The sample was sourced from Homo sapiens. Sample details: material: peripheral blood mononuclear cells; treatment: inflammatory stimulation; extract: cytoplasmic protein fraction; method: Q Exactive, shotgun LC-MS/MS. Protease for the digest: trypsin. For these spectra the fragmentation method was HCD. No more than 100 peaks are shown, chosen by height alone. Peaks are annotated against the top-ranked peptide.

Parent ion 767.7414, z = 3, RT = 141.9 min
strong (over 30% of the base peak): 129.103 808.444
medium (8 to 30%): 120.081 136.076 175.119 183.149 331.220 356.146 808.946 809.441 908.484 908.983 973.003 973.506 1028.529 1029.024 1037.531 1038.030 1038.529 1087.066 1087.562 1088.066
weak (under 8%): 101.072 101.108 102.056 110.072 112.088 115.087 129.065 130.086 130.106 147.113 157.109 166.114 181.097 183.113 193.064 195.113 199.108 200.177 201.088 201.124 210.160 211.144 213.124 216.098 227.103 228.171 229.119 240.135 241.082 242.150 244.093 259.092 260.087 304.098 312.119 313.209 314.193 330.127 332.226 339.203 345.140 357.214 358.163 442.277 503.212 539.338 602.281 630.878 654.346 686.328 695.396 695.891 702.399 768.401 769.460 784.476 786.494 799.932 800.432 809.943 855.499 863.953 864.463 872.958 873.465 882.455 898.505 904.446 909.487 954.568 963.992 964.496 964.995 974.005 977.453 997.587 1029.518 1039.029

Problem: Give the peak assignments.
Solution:
175.12: y1 +R
331.22: y2 +R
166.11: y2++
786.49: y6
630.88: y10++
695.40: y11++ +E
808.44: y13++ +PE
872.96: y14++ +E
908.48: y15++ +A
973.00: y16++ +E
1037.53: y17++ +E
1087.07: y18++ +V
228.17: b2 +KV
357.21: b3 +E
686.33: b6 +EAE
157.11: y1-H2O
313.21: y2-H2O
314.19: y2-NH3
769.46: y6-NH3
898.51: y7-NH3
997.59: y8-NH3
799.93: y13-NH3++
863.95: y14-H2O++
963.99: y16-H2O++
1028.53: y17-H2O++
210.16: b2-H2O
211.14: b2-NH3
339.20: b3-H2O
101.11: a1
200.18: a2
199.11: int EP-CO
201.09: int EA
201.12: int VE-CO
227.10: int EP
229.12: int VE
241.08: int EE-H2O
259.09: int EE
312.12: int EEA-H2O
330.13: int EEA
356.15: int EPE
358.16: int VEE
503.21: int PEEF
602.28: int PEEFV
102.06: immonium E
112.09: immonium R-NH3
120.08: immonium F
332.23: y2 13C
695.89: y11++ 13C
800.43: y13-NH3++ 13C
808.95: y13++ 13C
809.44: y13++ 13C2
809.94: y13++ 13C3
873.47: y14++ 13C
908.98: y15++ 13C
909.49: y15++ 13C2
964.50: y16-H2O++ 13C
965.00: y16-H2O++ 13C2
973.51: y16++ 13C
974.01: y16++ 13C2
1029.02: y17-H2O++ 13C
1029.52: y17-H2O++ 13C2
1038.03: y17++ 13C
1038.53: y17++ 13C2
1039.03: y17++ 13C3
1087.56: y18++ 13C
1088.07: y18++ 13C2

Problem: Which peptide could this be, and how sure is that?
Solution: KVEEAEPEEFVVEKVLDRR - almost certain, 99%

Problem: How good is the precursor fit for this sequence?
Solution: Since the calculated m/z is 767.7410, the error works out to +0.5 ppm.

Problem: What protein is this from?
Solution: Chromobox protein homolog 3 (CBX3, Q13185), residues 21 to 39.